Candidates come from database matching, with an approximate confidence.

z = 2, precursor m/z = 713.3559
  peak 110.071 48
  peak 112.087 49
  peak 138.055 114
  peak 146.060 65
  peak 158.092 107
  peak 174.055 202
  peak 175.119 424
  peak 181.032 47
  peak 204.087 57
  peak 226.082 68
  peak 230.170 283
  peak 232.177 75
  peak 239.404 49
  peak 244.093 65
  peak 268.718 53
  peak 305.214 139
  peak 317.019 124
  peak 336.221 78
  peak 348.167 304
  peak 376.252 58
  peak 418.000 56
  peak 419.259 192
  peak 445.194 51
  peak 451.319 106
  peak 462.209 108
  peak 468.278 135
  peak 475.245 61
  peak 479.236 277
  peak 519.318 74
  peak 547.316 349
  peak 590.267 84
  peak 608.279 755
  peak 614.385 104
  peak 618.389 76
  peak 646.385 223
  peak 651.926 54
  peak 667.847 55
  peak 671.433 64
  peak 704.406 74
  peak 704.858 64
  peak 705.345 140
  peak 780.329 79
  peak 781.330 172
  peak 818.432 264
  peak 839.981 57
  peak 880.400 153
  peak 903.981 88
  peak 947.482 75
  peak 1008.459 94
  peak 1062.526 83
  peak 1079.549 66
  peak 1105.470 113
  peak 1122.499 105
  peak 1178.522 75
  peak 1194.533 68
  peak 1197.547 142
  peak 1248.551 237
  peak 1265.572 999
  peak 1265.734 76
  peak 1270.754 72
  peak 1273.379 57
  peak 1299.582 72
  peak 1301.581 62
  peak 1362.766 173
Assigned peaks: 112.087: immonium R-NH3, 158.092: y1-NH3+, 175.119: y1+, 305.214: intact tag, 348.167: y2-NH3+, 419.259: b1+, 462.209: y3-NH3+, 479.236: y3+, 519.318: a2+, 547.316: b2+, 590.267: y4-H2O+, 608.279: y4+, 618.389: a3+, 646.385: b3+, 780.329: y6+, 818.432: b5+, 947.482: b6+
Top hit: [+304.2071]-NQVGDENW[+3.9949]R
Probability correct: 0.90
Modifications: a TMTpro tag on the N-terminus and oxidation to kynurenine on W8
Chemical formula: C53[13C]7H93N17[15N]2O21
Precursor mass error: +0.2 ppm
Share of listed intensity explained: 40%
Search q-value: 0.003
Protein: Transportin-1 (Tnpo1, Q8BFY9)
Location: 870-878
Protein's organism: Mus musculus
Measured neutral mass: 1424.697 Da

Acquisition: Sample origin: Mus musculus. Sample details: strain: C57BL/6J; genotype: wild type; mixed in run: ages 6, 15, 24 and 30 months. Peptides were generated by digestion with trypsin. What were the spectra measured on? Orbitrap Fusion Lumos.